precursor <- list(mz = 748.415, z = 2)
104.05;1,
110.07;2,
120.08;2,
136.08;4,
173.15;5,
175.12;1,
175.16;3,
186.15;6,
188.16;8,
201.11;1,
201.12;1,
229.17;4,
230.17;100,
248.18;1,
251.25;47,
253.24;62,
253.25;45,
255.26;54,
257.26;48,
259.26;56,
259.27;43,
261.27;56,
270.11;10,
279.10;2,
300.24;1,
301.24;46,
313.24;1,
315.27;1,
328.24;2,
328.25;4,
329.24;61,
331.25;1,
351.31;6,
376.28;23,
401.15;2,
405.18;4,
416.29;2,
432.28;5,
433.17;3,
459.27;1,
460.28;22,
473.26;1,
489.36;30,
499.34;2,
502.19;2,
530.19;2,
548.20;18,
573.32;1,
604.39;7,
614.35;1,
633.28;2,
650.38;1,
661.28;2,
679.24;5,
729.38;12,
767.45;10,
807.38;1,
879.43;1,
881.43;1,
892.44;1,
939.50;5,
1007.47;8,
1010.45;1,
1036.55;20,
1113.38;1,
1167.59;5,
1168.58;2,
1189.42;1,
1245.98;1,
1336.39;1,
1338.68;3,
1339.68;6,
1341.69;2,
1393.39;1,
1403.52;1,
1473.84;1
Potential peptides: {"(tmt)-VMPGDYDIK(tmt)": "99%"}
PTMs: a TMT 6/10/11-plex tag on the N-terminus and a TMT 6/10/11-plex tag on K9
Theoretical neutral mass: 1494.8158 Da
Matched intensity: 44%
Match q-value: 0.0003
From protein: Uncharacterized protein (MGAL_10B093466, A0A8B6BXC1)
Residues: 167-175
Protein's organism: Mytilus galloprovincialis
Order taken from the database: none
Fragment annotation:
* 104.05 = M immonium
* 136.08 = Y immonium
* 230.17 = whole tag
* 270.11 = int(PGD)
* 301.24 = a1
* 329.24 = b1
* 376.28 = y1
* 401.15 = int(MPGD)
* 432.28 = a2
* 433.17 = int(PGDY)
* 460.28 = b2
* 489.36 = y2
* 548.20 = int(PGDYD)
* 604.39 = y3
* 614.35 = b4
* 661.28 = int(PGDYDI)
* 729.38 = b5
* 767.45 = y4
* 892.44 = b6
* 939.50 = y6
* 1007.47 = b7
* 1036.55 = y7
* 1167.59 = y8

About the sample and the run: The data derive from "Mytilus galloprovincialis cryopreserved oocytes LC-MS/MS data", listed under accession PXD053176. Sample species: Mytilus galloprovincialis. Experimental condition: material: oocytes; multiplexed conditions: seawater control, DMSO 1.5 M, ethylene glycol 1.5 M, each cryoprotectant with flash freezing or monitored slow freezing; fraction: 4. Protease for the digest: trypsin. What were the spectra measured on? LTQ Orbitrap Elite.